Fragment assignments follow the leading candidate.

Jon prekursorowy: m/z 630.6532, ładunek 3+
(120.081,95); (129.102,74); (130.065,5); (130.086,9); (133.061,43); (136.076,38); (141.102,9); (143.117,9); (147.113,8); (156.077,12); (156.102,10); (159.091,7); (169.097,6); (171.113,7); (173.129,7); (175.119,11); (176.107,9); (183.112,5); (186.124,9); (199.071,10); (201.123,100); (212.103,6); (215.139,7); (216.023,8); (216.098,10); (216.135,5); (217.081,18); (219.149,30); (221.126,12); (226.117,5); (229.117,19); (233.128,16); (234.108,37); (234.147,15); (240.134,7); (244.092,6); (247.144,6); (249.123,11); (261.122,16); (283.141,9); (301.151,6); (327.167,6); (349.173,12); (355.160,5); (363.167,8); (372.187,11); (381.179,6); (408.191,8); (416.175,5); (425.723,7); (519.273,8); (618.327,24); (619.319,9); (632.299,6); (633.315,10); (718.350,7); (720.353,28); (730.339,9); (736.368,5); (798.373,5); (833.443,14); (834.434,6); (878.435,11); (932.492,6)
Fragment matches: 201.123 = a2 | 129.102 = y1-H2O | 720.353 = y7 | 229.117 = b2 | 234.147 = y2 | 833.443 = y8 | 349.173 = y3 | 372.187 = b7^2+ | 633.315 = y6 | 130.086 = y1-NH3 | 147.113 = y1 | 519.273 = y5 | 932.492 = y9 | 301.151 = DGK internal | 416.175 = DGKD internal | 216.135 = y2-H2O
Shortlist:
- DIVDGKDSQVLSNGLDSK	99%
Modified residues: none
Calculated monoisotopic mass: 1888.9378 Da
Matched intensity: 35%
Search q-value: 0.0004
Order not shown by the fragments: D1-I2, V3-D7, S8-Q9, G14-L15

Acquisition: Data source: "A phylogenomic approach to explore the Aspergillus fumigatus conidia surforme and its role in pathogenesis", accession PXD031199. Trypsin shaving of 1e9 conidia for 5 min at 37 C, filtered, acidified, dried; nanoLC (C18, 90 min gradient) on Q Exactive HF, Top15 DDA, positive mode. The sample: material: conidial surface peptides (trypsin shaving); medium: potato dextrose agar. Cleavage enzyme: trypsin. Measurements were performed with Q Exactive HF as the instrument.